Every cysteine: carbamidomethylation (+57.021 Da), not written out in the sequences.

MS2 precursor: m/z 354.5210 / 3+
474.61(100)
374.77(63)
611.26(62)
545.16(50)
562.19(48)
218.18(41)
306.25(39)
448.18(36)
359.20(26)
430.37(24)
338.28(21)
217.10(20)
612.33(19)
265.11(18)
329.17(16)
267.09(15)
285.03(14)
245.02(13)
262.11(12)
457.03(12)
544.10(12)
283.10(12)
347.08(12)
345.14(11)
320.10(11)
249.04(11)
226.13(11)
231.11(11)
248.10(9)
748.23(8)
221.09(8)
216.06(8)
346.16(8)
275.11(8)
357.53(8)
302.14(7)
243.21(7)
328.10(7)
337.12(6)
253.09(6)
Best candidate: LAEHHDALR (75%); or IAEHHDALR (15%)
Neutral mass: 1060.541 Da
Fragment ions (first sequence):
474.61  y8^2
374.77  y6^2
611.26  y5
306.25  y5^2
359.20  y3
430.37  y7-H2O^2
217.10  b4-H2O^2
612.33  y5 iso1
226.13  b4^2
748.23  y6

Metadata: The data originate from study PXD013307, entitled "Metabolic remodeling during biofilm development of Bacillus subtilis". Material from Bacillus subtilis subsp. subtilis NCIB 3610 = ATCC 6051 = DSM 10 was analysed. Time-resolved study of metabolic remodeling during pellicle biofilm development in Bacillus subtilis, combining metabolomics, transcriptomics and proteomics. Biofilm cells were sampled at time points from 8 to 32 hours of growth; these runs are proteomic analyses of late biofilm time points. Sample conditions: strain: NCIB 3610; material: pellicle biofilm cells; time: 32 h. Proteins were digested with trypsin. Fragmented by HCD. Fragment tolerance: 0.5 m/z.